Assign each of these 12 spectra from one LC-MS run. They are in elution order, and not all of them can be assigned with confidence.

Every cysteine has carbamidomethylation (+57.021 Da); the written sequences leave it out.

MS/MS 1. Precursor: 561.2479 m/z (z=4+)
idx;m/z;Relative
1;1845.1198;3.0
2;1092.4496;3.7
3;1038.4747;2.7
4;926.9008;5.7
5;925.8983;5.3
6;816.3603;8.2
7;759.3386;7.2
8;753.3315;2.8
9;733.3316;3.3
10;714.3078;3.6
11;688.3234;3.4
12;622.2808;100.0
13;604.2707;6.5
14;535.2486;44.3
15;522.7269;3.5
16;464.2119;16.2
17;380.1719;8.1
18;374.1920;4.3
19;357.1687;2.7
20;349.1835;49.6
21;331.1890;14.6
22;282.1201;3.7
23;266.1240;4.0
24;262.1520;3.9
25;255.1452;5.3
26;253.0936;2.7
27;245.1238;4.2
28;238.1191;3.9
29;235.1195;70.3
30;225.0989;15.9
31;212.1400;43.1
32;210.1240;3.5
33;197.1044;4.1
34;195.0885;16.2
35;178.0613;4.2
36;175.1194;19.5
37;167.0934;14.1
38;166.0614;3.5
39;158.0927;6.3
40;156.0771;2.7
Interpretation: HPRSHDEDRASHGHSADSSR via the M+1 peak
Reliability: probable
Next best: none found
PTMs: none
Elemental formula: C87H133N37O34
Theoretical neutral mass: 2239.9816 Da
Species: Homo sapiens
Fragment assignments:
622.2808,y6
235.1195,b2
349.1835,y3
535.2486,y5
175.1194,y1
464.2119,y4
195.0885,internal-HG
225.0989,internal-SH
167.0934,internal-HG-CO
816.3603,y8
380.1719,y7 2+
759.3386,y7
604.2707,y6-H2O
158.0927,y1-NH3
925.8983,y17 2+
374.1920,b3-NH3
245.1238,y2-NH3
197.1044,internal-SH-CO
262.1520,y2
282.1201,internal-SHG
253.0936,internal-HD

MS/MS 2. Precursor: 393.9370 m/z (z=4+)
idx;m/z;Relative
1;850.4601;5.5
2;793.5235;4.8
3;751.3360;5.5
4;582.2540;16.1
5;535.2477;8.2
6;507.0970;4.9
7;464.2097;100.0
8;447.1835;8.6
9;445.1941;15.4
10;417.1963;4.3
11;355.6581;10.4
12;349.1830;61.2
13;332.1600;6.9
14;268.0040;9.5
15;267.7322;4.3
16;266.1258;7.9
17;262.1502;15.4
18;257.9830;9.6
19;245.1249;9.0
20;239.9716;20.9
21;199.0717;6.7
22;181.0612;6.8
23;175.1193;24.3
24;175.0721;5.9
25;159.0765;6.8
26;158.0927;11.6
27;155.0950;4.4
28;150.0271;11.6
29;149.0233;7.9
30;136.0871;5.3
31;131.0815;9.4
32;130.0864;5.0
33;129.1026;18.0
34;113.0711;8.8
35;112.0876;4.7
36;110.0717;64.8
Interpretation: [Delta:H(2)C(2)]-HGSHHQLQSADSSR
Reliability: probable
Next best: none found
PTMs: an acetaldehyde adduct on the N-terminus
Theoretical neutral mass: 1571.7189 Da
Mass error: -0.0 ppm
Species: Homo sapiens
Fragment assignments:
464.2097,y4
110.0717,imm H
349.1830,y3
175.1193,y1
582.2540,b5
262.1502,y2
445.1941,b4
158.0927,y1-NH3
355.6581,b6 2+
131.0815,internal-SA-CO
245.1249,y2-NH3
447.1835,y4-NH3
535.2477,y5
266.1258,internal-HQ
332.1600,y3-NH3
159.0765,internal-SA
175.0721,internal-SS
136.0871,a1
112.0876,imm R-NH3
417.1963,a4

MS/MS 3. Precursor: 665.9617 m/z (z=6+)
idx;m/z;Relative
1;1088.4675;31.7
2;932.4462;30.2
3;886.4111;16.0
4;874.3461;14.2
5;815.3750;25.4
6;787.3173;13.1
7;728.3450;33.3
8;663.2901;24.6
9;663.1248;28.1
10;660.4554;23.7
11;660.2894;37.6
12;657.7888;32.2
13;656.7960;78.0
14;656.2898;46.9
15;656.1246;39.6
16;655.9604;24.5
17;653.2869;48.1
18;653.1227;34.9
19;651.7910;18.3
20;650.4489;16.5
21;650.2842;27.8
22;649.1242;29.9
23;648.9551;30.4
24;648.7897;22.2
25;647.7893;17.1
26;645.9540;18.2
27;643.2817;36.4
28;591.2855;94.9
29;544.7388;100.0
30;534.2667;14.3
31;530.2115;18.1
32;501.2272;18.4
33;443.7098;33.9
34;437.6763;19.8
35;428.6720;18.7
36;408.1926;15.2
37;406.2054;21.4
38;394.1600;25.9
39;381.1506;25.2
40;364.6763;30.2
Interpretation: QGSHHEQSVDRSGHSGSHHSHTTSQGR[Deamidated]SDASHGQSGSR
Reliability: outside chance
Next best: QGSHHEQSVDRSGHSGSHHSHTTSQGRSDASHGQSGSR via the M+1 peak (outside chance)
Fragment assignments (first sequence):
544.7388,y11 2+
591.2855,y6
643.2817,y13-NH3 2+
443.7098,y9 2+
728.3450,y7
1088.4675,y11
364.6763,y7 2+
663.1248,p-NH3 6+
394.1600,b7-NH3 2+
815.3750,y8
663.2901,p-NH3 6+ M+1
406.2054,y4
437.6763,b8-NH3 2+
501.2272,y10 2+
651.7910,y13 2+
530.2115,b5-NH3
886.4111,y9
408.1926,y8 2+
534.2667,y5
874.3461,b8-NH3
787.3173,b7-NH3

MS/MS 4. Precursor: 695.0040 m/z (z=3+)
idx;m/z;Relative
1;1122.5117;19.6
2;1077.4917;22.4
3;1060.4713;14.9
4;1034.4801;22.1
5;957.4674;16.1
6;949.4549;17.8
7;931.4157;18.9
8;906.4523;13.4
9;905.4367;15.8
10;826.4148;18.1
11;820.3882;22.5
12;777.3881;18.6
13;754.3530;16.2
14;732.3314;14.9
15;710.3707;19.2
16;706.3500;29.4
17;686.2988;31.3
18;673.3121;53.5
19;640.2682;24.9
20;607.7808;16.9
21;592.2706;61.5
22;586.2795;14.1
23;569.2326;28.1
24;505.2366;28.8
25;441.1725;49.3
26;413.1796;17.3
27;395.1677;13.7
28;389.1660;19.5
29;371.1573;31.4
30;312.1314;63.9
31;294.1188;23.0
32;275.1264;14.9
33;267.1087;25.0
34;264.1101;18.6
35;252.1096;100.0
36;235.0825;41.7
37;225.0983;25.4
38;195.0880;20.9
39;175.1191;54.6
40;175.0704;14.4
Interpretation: no confident match

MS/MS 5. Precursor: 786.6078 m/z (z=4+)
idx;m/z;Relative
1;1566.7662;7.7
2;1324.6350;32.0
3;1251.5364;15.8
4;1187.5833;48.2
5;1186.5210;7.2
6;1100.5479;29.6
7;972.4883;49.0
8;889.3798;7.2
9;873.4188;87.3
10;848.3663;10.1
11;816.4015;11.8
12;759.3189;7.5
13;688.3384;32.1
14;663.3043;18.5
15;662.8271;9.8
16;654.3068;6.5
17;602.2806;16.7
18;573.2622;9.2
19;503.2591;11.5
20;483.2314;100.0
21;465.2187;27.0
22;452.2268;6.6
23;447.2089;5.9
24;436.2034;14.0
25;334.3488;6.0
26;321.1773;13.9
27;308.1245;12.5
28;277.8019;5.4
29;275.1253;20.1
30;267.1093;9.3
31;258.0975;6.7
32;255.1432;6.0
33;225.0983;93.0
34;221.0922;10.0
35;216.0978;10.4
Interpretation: HSGSRHHEASSQ[Deamidated]ADSSRHSQVGQGQSSGPR via the M+1 peak
Reliability: uncertain
Next best: HSGSRHHEASSQADSSRHSQVGQGQSSGPR via the M+2 peak (outside chance)
Species: Homo sapiens
Fragment assignments (first sequence):
225.0983,b2
873.4188,y9
972.4883,y10
1187.5833,y12
688.3384,y7
1324.6350,y13
1100.5479,y11
275.1253,internal-HH
816.4015,y8
503.2591,y5
216.0978,internal-SQ
662.8271,y13 2+
267.1093,internal-HE
452.2268,internal-HSQV
654.3068,y13-NH3 2+
255.1432,y2-NH3

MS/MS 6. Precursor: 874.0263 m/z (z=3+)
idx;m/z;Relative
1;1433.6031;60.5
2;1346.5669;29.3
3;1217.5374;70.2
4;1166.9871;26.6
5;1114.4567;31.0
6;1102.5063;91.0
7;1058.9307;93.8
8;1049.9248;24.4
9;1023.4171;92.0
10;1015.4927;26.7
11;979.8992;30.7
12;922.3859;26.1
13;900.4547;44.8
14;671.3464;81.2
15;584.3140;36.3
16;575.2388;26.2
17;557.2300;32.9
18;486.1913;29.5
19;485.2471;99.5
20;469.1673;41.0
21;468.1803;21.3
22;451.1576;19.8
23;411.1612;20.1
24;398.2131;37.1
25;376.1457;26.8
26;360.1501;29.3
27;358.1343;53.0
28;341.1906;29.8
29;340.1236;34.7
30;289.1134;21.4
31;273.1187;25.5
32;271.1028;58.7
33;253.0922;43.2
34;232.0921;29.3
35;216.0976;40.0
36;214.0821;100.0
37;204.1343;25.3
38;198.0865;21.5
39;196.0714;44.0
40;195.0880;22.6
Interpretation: GSSGSQASDSEGHSEN[Deamidated]SDTQSVSGHGK
Reliability: secure
Next best: none found
PTMs: deamidation on N16
Elemental formula: C99H154N34O50
Theoretical neutral mass: 2619.0553 Da
Mass error: +0.7 ppm
Species: Homo sapiens
Fragment assignments:
214.0821,b3-H2O
485.2471,y5
1058.9307,y21 2+
1023.4171,y20 2+
1102.5063,y11
671.3464,y7
1217.5374,y12
1433.6031,y14
271.1028,b4-H2O
358.1343,b5-H2O
900.4547,y9
469.1673,internal-HSEN[Deamidated]
216.0976,internal-SQ
398.2131,y4
584.3140,y6
557.2300,b7-H2O
1114.4567,y22-NH3 2+
979.8992,y19 2+
341.1906,y3
486.1913,b6-H2O
1346.5669,y13
232.0921,b3
360.1501,internal-SGSQ
376.1457,b5
575.2388,b7
922.3859,y18 2+
273.1187,internal-GSQ
204.1343,y2
1049.9248,y21-H2O 2+
195.0880,internal-GH
198.0865,internal-SQ-H2O
289.1134,b4
411.1612,internal-SEGH

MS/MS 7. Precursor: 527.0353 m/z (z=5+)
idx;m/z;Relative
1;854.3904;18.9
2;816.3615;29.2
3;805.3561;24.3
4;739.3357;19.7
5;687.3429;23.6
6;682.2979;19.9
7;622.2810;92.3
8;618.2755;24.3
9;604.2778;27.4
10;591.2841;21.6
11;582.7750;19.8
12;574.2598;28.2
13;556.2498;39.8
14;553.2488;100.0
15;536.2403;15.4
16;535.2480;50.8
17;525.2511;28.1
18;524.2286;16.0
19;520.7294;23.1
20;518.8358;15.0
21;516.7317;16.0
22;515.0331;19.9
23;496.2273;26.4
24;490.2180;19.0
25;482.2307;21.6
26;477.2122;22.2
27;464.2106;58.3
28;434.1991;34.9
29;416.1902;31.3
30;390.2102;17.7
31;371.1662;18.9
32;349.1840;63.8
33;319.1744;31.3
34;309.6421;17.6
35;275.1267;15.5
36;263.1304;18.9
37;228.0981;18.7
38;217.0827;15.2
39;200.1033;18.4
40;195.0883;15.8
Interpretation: DGSRHPGFHQEDRASHGHSADSSR via the M+1 peak
Reliability: favoured
Next best: DGSRHPGFHQ[Deamidated]EDRASHGHSADSSR (outside chance)
Species: Homo sapiens
Fragment assignments (first sequence):
553.2488,b5
622.2810,y6
349.1840,y3
464.2106,y4
535.2480,y5
556.2498,y11 2+
416.1902,b4
816.3615,y8
525.2511,a5
496.2273,b9 2+
520.7294,y10 2+
477.2122,y9 2+
682.2979,b12 2+
371.1662,y11 3+
854.3904,b8
195.0883,internal-HG

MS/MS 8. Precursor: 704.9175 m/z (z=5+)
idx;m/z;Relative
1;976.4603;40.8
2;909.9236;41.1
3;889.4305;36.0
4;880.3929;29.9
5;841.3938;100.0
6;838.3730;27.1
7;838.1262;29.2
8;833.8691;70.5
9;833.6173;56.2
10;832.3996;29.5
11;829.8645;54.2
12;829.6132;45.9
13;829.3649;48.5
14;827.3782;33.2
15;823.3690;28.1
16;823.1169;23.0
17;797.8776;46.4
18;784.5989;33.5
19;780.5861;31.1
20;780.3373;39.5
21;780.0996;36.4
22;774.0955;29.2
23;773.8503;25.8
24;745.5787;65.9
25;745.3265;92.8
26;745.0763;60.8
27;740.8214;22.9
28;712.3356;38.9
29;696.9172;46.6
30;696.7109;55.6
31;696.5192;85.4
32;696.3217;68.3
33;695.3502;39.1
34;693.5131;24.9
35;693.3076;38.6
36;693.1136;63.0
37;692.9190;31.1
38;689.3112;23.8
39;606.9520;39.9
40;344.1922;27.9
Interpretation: TAGRRGSGHSESSDSEVHSGVSHTHSGHTYGQAR via the M+2 peak
Reliability: probable
Next best: none found
PTMs: none
Elemental formula: C140H216N54O54
Theoretical neutral mass: 3517.5816 Da
Species: Homo sapiens
Fragment assignments:
841.3938,y16 2+
797.8776,y15 2+
909.9236,y17 2+
976.4603,y9
606.9520,y17 3+
695.3502,y6
693.3076,b14 2+
889.4305,y8
880.3929,y25 3+
832.3996,y7

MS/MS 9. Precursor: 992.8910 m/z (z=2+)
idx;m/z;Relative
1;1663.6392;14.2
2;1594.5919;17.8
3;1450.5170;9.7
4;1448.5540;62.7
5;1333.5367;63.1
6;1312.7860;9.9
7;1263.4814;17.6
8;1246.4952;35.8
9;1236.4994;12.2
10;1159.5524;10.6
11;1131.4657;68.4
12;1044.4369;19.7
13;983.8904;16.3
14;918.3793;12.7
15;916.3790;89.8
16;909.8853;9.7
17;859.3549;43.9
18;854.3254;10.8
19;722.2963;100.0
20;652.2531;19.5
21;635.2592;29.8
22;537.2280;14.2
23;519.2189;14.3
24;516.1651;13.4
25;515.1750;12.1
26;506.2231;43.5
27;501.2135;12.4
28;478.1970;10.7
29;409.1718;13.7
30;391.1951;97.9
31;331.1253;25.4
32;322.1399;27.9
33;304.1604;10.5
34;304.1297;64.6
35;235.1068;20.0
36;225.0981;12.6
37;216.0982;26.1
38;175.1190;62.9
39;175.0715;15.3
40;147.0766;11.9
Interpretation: SSFSQDSDSQGHSEDSER
Reliability: secure
Next best: none found
PTMs: none
Elemental formula: C76H113N25O38
Theoretical neutral mass: 1983.7678 Da
Mass error: -0.2 ppm
Species: Homo sapiens
Fragment assignments:
722.2963,y6
391.1951,y3
916.3790,y8
1131.4657,y10
304.1297,b3-H2O
1333.5367,y12
175.1190,y1
1448.5540,y13
859.3549,y7
506.2231,y4
1246.4952,y11
635.2592,y5
322.1399,b3
216.0982,internal-SQ
331.1253,internal-SQD
235.1068,internal-SF
1044.4369,y9
652.2531,b6
1594.5919,b15
1263.4814,b12
983.8904,p-H2O 2+
175.0715,b2
519.2189,b5-H2O
537.2280,b5
1663.6392,y15
409.1718,b4
225.0981,internal-HS
147.0766,a2
854.3254,b8
478.1970,internal-FSQD
304.1604,y2

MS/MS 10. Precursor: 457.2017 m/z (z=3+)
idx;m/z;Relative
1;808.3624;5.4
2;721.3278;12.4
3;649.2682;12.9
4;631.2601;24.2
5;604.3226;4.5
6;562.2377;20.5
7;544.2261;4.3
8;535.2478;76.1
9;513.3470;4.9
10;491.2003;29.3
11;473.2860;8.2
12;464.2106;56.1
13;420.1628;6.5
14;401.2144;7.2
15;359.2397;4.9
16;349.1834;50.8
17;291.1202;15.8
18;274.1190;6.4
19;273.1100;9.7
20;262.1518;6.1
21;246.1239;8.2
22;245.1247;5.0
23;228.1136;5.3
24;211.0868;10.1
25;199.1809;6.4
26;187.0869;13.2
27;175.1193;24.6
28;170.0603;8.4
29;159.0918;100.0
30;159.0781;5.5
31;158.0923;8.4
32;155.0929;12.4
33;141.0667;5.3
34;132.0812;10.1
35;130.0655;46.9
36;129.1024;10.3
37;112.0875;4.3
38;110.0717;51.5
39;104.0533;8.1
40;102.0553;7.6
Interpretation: HH[Oxidation]EAASWADSSR
Reliability: uncertain
Next best: H[Oxidation]HEAASWADSSR (outside chance)
Fragment assignments (first sequence):
159.0918,imm W
535.2478,y5
464.2106,y4
110.0717,imm H
349.1834,y3
491.2003,b4
175.1193,y1
631.2601,b6-H2O
562.2377,b5
291.1202,b2
649.2682,b6
721.3278,y6
273.1100,b2-H2O
158.0923,y1-NH3
246.1239,internal-SW-CO
102.0553,imm E
420.1628,b3
274.1190,internal-SW
262.1518,y2
159.0781,internal-AS
808.3624,y7
141.0667,internal-AS-H2O
245.1247,y2-NH3
112.0875,imm R-NH3
544.2261,b5-H2O

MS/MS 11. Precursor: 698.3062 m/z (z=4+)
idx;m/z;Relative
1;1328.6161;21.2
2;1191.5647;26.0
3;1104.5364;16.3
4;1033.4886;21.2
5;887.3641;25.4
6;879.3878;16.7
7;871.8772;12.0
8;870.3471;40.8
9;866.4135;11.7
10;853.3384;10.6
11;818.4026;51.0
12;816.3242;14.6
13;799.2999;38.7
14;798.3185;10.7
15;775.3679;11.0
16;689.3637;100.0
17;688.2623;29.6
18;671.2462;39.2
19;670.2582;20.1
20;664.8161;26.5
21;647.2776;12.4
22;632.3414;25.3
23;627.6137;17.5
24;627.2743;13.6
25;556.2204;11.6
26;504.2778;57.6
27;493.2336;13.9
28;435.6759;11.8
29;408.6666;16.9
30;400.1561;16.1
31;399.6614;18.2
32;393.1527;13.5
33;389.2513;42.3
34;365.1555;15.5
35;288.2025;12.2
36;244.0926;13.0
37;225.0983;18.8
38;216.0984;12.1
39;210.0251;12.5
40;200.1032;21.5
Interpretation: QGSHYDQAQ[Deamidated]DSSRHSASQEGQDTIR via the M+1 peak
Reliability: uncertain
Next best: QGSHYDQAQDSSRHSASQEGQDTIR via the M+2 peak (uncertain)
Species: Homo sapiens
Fragment assignments (first sequence):
689.3637,y6
504.2778,y4
818.4026,y7
389.2513,y3
870.3471,b8-NH3
671.2462,b6-NH3
799.2999,b7-NH3
688.2623,b6
664.8161,y12 2+
1191.5647,y11
887.3641,b8
632.3414,y5
200.1032,internal-QA
1328.6161,y12
1033.4886,y9
670.2582,b6-H2O
225.0983,internal-SH
399.6614,b7-H2O 2+
408.6666,b7 2+
1104.5364,y10
400.1561,b7-NH3 2+
816.3242,b7
393.1527,b4-NH3
244.0926,internal-DQ
288.2025,y2
216.0984,internal-SQ
435.6759,b8-NH3 2+
556.2204,b5-NH3
798.3185,b7-H2O

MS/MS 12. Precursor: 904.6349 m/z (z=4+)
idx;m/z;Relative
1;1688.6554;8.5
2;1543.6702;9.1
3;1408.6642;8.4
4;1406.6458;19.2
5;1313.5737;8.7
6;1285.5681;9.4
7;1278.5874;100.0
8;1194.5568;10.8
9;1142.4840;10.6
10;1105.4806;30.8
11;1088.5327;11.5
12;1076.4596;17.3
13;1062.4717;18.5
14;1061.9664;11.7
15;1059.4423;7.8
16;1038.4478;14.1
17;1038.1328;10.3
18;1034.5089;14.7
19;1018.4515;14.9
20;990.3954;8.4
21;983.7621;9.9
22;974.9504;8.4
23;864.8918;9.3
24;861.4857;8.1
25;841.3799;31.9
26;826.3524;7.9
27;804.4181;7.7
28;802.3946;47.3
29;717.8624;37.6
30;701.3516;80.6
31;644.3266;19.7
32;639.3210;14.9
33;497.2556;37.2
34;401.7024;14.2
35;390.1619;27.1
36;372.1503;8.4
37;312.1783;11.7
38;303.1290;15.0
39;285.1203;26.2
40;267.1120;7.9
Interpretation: SSQSN[Deamidated]YGQHGSGSSQSSGYGQHGSSSGQTTGFGQHR
Reliability: uncertain
Next best: SSQSNYGQHGSGSSQSSGYGQHGSSSGQTTGFGQHR via the M+1 peak (outside chance); SSQSNYGQ[Deamidated]HGSGSSQSSGYGQHGSSSGQTTGFGQHR (outside chance)
Species: Homo sapiens
Fragment assignments (first sequence):
701.3516,y6
802.3946,y7
497.2556,y4
390.1619,b4
285.1203,b3-H2O
644.3266,y5
1406.6458,y14
1062.4717,y21 2+ M+1
303.1290,b3
1018.4515,y20 2+
401.7024,y7 2+
312.1783,y2
1061.9664,y21 2+
1088.5327,y10
864.8918,y17 2+
1313.5737,y27 2+
372.1503,b4-H2O
974.9504,y19 2+
990.3954,b9
1059.4423,b33 3+

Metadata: Sample species: Homo sapiens. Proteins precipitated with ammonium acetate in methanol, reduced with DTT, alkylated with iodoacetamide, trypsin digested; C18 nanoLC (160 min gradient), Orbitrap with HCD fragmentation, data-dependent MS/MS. Recorded for this sample: material: reconstructed human epidermis; treatment: phthalic anhydride (13C). The peptides come from proteins digested with trypsin. The peptides were measured on Q Exactive HF.